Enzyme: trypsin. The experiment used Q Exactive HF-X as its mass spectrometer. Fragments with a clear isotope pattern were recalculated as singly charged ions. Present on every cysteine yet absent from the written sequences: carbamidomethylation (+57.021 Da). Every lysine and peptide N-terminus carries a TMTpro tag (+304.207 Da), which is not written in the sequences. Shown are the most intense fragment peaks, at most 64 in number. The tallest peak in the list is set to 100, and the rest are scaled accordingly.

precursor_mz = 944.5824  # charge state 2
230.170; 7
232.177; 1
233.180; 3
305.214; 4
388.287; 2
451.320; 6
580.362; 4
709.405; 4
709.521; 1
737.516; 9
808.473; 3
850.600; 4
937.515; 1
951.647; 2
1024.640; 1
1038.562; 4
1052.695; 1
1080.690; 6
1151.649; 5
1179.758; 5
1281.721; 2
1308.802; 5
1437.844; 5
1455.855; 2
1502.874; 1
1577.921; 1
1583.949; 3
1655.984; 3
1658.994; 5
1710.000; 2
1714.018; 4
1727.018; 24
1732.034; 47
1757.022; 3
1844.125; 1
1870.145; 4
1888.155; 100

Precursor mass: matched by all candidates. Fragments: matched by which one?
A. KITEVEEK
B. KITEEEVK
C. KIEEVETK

KITEVEEK, labeled A.

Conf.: 99%
Peak annotations: 305.21 (cleaved tag) | 451.32 (y1) | 580.36 (y2) | 709.41 (y3) | 709.52 (a1) | 737.52 (b1) | 808.47 (y4) | 850.60 (b2) | 937.52 (y5) | 951.65 (b3) | 1038.56 (y6) | 1052.70 (a4) | 1080.69 (b4) | 1151.65 (y7) | 1179.76 (b5) | 1308.80 (b6) | 1437.84 (b7) | 1888.16 (precursor)